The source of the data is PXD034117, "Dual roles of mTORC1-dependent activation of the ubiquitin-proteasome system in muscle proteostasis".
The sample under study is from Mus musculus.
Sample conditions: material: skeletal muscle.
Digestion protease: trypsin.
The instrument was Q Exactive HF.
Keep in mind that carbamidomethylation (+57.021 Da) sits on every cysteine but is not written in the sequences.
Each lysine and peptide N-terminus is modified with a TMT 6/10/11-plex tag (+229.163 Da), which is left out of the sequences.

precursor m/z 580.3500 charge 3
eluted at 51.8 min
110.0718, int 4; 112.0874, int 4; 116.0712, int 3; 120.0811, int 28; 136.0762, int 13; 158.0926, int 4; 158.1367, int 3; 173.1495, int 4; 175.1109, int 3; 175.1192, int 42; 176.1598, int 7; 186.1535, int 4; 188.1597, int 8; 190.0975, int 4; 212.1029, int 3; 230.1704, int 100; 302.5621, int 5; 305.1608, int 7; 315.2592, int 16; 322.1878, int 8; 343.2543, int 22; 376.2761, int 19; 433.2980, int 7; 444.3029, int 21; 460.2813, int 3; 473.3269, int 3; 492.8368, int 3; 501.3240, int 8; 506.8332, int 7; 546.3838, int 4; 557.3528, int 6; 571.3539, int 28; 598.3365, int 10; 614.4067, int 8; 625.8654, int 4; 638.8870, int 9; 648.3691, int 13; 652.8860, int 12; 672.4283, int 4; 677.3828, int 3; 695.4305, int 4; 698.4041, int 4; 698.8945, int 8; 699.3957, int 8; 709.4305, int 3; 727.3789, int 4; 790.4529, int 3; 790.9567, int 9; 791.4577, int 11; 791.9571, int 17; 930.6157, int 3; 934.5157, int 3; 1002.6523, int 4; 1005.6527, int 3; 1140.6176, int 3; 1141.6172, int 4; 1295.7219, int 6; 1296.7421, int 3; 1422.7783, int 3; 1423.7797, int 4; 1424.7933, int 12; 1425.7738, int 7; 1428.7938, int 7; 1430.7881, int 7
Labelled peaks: 230.1704 (tag ion), 175.1192 (y1), 120.0811 (immonium F), 571.3539 (b6 2+), 343.2543 (b1), 444.3029 (b2), 315.2592 (a1), 648.3691 (y8 2+), 136.0762 (immonium Y), 652.8860 (b7 2+), 598.3365 (y4), 699.3957 (y9 2+ isotope), 698.8945 (y9 2+), 322.1878 (y2), 305.1608 (y2-NH3), 506.8332 (b5 2+), 1295.7219 (y8), 698.4041 (internal-PNKE), 112.0874 (immonium R-NH3), 158.0926 (y1-NH3), 727.3789 (y5), 709.4305 (b8 2+), 212.1029 (internal-PN)
Matches: {"LTPNKEYIFR": "99%"}
PTMs: only the fixed ones; Formula: C76[13C]8H133N17[15N]2O20; Theoretical neutral mass: 1738.0183 Da; Bonds covered: 7 of 9; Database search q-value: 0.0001; From protein: Titin (Ttn, A2ASS6); Residues: 15636-15645; Species: Mus musculus; Precursor neutral mass: 1738.028 Da